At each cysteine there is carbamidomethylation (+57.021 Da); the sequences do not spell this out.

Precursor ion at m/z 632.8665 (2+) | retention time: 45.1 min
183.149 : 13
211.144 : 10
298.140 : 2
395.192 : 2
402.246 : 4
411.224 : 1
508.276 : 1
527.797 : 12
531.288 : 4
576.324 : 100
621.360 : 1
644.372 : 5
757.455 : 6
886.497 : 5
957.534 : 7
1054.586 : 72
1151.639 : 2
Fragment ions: y4 = 402.246 | y5 +E = 531.288 | y6 +L = 644.372 | y7 +L = 757.455 | y8 +E = 886.497 | y9 +A = 957.534 | y10 +P = 1054.586 | y10++ = 527.797 | y11 +P = 1151.639 | y11++ = 576.324 | b2 +IP = 211.144 | b5 +PAE = 508.276 | b6 +L = 621.360 | a2 = 183.149 | int(PAE) = 298.140 | int(PPAE) = 395.192 | int(PAEL) = 411.224
Leading candidate: IPPAELLEGLGR
Confidence: firm
Monoisotopic mass: 1263.7187 Da | Precursor mass error: -0.2 ppm | Order not fixed by the main ion series: G9-R12

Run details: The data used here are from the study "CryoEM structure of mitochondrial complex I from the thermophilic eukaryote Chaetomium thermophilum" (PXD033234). Biological source: Thermochaetoides thermophila. Sample conditions: material: purified mitochondrial complex I. Digestion: trypsin. Mass spectrometer Orbitrap Fusion Lumos, fragmentation HCD.